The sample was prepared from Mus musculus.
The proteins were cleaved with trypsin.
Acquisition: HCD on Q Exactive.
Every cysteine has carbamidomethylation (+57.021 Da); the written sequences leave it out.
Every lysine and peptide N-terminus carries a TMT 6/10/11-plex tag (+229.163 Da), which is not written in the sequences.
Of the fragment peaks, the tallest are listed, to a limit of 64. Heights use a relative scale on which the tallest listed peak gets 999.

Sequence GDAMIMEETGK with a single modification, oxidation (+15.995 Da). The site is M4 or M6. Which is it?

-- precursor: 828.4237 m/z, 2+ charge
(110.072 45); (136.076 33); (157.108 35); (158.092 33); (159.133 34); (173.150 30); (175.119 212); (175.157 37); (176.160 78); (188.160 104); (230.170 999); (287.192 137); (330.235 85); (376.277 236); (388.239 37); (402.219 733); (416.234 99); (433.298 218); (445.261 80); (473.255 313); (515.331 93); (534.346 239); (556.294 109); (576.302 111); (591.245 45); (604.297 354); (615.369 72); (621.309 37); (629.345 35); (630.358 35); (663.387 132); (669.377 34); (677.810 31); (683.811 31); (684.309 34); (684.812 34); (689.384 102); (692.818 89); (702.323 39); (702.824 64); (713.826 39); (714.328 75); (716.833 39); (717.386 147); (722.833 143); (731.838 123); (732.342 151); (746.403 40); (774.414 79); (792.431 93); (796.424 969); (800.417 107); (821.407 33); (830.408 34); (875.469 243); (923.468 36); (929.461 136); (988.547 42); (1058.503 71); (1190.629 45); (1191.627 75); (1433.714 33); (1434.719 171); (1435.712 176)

Putting the modification on M6 matches b4 at 604.297 and b5 at 717.386; putting it on M4 does not. Site assignment: M6 (GDAMIM(+15.99)EETGK).

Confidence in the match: confident
Fragment matches: 230.170 intact tag | 796.424 parent-CH4SO++ | 402.219 b2 | 604.297 b4 | 473.255 b3 | 875.469 y6-CH4SO | 534.346 y3 | 376.277 y1 | 433.298 y2 | 717.386 b5 | 287.192 b1 | 929.461 b7-CH4SO | 663.387 y4 | 576.302 a4 | 800.417 b6-CH4SO | 689.384 a5 | 792.431 y5 | 445.261 a3 | 774.414 y5-H2O | 1058.503 b8-CH4SO | 1190.629 y9-CH4SO | 988.547 y7-CH4SO